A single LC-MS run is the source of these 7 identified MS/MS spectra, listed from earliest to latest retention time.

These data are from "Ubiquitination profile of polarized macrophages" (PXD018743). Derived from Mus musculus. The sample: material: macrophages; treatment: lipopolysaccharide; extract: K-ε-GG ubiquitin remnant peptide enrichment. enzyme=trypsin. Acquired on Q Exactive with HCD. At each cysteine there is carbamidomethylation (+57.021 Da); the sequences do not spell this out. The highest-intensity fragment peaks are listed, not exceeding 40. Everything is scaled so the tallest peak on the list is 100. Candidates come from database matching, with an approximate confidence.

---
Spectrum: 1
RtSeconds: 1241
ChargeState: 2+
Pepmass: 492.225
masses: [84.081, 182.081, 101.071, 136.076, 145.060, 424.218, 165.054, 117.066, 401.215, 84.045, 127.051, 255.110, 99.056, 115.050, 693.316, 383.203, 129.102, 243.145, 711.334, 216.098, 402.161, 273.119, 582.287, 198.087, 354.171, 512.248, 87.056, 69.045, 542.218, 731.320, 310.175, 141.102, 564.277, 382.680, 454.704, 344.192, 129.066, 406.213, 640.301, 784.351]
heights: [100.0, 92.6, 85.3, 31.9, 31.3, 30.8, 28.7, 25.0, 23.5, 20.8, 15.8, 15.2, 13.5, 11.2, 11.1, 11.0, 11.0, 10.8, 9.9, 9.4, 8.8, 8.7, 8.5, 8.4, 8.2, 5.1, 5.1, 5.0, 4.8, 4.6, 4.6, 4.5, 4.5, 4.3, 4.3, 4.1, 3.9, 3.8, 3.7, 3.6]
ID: GSQEGTK[GG]Y, 0.99
Identified fragments:
- 84.045: immonium E-H2O
- 101.071: immonium Q
- 117.066: a2
- 127.051: b2-H2O
- 136.076: immonium Y
- 145.060: b2
- 182.081: y1
- 198.087: internal SQ-H2O
- 216.098: internal SQ
- 255.110: b3-H2O
- 273.119: b3
- 344.192: internal TK[GG]
- 383.203: internal GTK[GG]-H2O
- 401.215: internal GTK[GG]
- 402.161: b4
- 424.218: y2
- 454.704: y7-H2O++
- 542.218: b6-H2O
- 564.277: y4-H2O
- 582.287: y4
- 693.316: y5-H2O
- 711.334: y5
- 784.351: b7-H2O

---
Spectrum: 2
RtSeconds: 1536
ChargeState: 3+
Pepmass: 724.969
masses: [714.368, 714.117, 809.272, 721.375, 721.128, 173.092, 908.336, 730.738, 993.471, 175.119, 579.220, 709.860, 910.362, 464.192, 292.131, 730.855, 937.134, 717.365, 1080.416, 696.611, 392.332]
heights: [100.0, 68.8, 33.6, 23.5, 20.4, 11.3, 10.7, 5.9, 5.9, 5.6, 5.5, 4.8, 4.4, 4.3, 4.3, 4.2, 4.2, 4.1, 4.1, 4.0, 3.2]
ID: TAYQK[GG]AGGDSGNVDDDCER isolated at M+1, 0.90
Identified fragments:
- 173.092: b2
- 175.119: y1
- 464.192: y3
- 579.220: y4
- 809.272: y6
- 908.336: y7
- 910.362: y16-NH3++

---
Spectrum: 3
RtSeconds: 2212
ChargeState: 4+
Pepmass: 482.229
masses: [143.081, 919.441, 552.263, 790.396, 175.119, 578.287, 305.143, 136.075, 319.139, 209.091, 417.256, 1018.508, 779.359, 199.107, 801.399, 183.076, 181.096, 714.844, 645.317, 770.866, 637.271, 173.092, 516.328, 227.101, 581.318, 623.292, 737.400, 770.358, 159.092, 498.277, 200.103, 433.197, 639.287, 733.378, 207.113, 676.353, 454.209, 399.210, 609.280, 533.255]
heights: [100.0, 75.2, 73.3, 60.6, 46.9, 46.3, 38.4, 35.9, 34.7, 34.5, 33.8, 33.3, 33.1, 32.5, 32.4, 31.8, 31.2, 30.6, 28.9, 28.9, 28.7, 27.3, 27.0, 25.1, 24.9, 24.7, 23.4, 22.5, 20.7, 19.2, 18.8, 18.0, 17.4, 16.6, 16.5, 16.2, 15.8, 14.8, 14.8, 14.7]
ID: AAEPESWHVEGGCVK[GG]R, 0.99
Identified fragments:
- 143.081: b2
- 159.092: immonium W
- 175.119: y1
- 199.107: internal EP-CO
- 209.091: internal EP-H2O
- 227.101: internal EP
- 417.256: y2
- 516.328: y3
- 552.263: y13+++
- 578.287: y9++
- 637.271: internal PESWH
- 676.353: y4
- 714.844: y11++
- 733.378: y5
- 770.358: y12-H2O++
- 770.866: y12-H2O++ iso1
- 779.359: y12++
- 790.396: y6
- 919.441: y7
- 1018.508: y8

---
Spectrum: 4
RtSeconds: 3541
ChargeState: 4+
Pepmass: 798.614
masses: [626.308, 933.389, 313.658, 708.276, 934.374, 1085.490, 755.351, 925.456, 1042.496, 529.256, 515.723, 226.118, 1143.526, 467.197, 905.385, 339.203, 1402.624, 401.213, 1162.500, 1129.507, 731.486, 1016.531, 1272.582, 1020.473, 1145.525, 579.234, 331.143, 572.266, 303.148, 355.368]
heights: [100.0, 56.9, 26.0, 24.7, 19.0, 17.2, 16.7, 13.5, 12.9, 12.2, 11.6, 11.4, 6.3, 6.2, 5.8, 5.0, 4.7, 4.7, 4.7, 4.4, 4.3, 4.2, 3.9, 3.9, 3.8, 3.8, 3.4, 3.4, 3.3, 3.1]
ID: CDRFEPQPLQMK[GG]TCSICGLEPPCPR isolated at M+1, 0.90
Identified fragments:
- 226.118: internal PQ
- 313.658: y5++
- 331.143: internal ICG
- 339.203: internal QPL
- 467.197: b7++
- 515.723: b8++
- 529.256: y4
- 572.266: b9++
- 579.234: b4
- 626.308: y5
- 708.276: b5
- 755.351: y6
- 925.456: y8
- 933.389: b7
- 1085.490: y9
- 1143.526: b9
- 1402.624: b11

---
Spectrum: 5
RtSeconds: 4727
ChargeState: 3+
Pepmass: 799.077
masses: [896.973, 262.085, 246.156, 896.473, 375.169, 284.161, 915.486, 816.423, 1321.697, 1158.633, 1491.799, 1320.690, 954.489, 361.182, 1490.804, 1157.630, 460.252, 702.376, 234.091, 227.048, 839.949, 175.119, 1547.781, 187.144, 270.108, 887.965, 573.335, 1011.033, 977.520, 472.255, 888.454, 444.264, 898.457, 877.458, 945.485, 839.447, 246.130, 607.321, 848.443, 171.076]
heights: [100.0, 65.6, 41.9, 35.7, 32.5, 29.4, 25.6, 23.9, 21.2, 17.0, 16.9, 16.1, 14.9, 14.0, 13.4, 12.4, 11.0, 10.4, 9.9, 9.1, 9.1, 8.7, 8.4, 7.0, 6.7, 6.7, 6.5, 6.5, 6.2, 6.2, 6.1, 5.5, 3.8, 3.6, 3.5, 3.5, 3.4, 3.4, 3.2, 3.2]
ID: TCLIDPGFGLYK[GG]VNELVDAR isolated at M+1, 0.99
Identified fragments:
- 175.119: y1
- 234.091: a2
- 246.156: y2
- 262.085: b2
- 270.108: internal DPG
- 361.182: y3
- 375.169: b3
- 460.252: y4
- 472.255: internal PGFGL
- 573.335: y5
- 702.376: y6
- 816.423: y7
- 887.965: y15-NH3++
- 896.473: y15++
- 896.973: y15++ iso1
- 898.457: y8-NH3
- 915.486: y8
- 1157.630: y9
- 1158.633: y9 iso1
- 1320.690: y10
- 1321.697: y10 iso1
- 1490.804: y12
- 1491.799: y12 iso1

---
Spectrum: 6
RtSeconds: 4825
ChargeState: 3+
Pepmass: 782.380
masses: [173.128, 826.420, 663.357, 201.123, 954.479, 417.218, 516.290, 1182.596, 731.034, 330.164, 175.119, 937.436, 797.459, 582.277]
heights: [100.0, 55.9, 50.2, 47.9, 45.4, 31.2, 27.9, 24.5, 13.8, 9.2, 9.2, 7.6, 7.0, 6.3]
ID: SLETCSIEK[GG]DIQYFVNQR isolated at M+1, 0.99
Identified fragments:
- 173.128: a2
- 175.119: y1
- 201.123: b2
- 330.164: b3
- 417.218: y3
- 516.290: y4
- 663.357: y5
- 826.420: y6
- 954.479: y7
- 1182.596: y9

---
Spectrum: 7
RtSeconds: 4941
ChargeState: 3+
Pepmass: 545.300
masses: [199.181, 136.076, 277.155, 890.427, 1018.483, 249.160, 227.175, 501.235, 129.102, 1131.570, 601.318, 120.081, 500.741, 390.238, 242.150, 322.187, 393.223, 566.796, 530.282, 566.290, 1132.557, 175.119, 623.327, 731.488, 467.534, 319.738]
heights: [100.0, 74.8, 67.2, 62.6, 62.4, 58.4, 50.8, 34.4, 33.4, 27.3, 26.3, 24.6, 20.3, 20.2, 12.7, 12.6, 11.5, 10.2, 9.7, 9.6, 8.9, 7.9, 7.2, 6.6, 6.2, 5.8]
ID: ILYLIQAW[Dioxidation]AHAFR, 0.90
Identified fragments:
- 120.081: immonium F
- 136.076: immonium Y
- 175.119: y1
- 199.181: a2
- 227.175: b2
- 242.150: internal IQ
- 249.160: internal LY-CO
- 277.155: internal LY
- 322.187: y2
- 390.238: b3
- 393.223: y3
- 501.235: y8-NH3++
- 530.282: y4
- 566.290: y9++
- 566.796: y9++ iso1
- 601.318: y5
- 890.427: y7
- 1018.483: y8
- 1131.570: y9